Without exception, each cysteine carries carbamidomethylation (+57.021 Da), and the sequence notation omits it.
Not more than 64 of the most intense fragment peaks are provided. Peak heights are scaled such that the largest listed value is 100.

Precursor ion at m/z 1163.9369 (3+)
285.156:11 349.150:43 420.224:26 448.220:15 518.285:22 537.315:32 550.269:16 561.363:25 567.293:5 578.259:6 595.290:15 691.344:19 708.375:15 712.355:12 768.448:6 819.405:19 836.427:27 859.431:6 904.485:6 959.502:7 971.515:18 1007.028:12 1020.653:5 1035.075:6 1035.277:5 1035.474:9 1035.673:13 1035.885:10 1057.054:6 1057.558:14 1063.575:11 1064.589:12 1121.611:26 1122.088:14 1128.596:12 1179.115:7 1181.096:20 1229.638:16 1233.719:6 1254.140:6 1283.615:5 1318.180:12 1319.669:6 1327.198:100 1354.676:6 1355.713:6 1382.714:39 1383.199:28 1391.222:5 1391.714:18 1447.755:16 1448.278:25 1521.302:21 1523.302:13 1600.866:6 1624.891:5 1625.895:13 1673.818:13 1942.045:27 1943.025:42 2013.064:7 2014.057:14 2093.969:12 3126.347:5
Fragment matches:
ion	m/z
internal ANV	285.16
b3	349.15
a4	420.22
b4	448.22
y5	561.36
a5	567.29
b5-17	578.26
b5	595.29
b6-17	691.34
b6	708.38
b7-17	819.41
b7	836.43
y8	904.49
y17^2+	971.52
y18^2+	1007.03
y19^2+	1063.58
y24-18^2+	1318.18
y24^2+	1327.20
y25-17^2+	1382.71
y25^2+	1391.22
y25^2+ M+1	1391.71
y26^2+	1447.76
y27^2+	1521.30
y14	1624.89
y14 M+1	1625.90
y17	1942.05
y18	2013.06
y18 M+1	2014.06
Suggested sequence: YANVFLQPVTDDIAPGYHSIVQRPMDLSTIK with an M+1 precursor (90%)
Formula: C158H246N40O47S
Calculated mass: 3487.7810 Da
From protein: Bromodomain-containing protein 8 (BRD8, Q9H0E9)
Organism: Homo sapiens
Precursor neutral mass: 3488.789 Da (M+1 peak)
Order not fixed by the main ion series: Y1-N3, P8-D12, P15-Y17, H18-R23, P24-D26, L27-K31

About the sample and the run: The sample was obtained from Homo sapiens. Sample conditions: strain: U2OS; treatment: hydroxyurea; time: 2 h; extract: His10-SUMO-2 conjugate purification (denaturing). The sample was digested using trypsin. The technique used to fragment the peptides was HCD.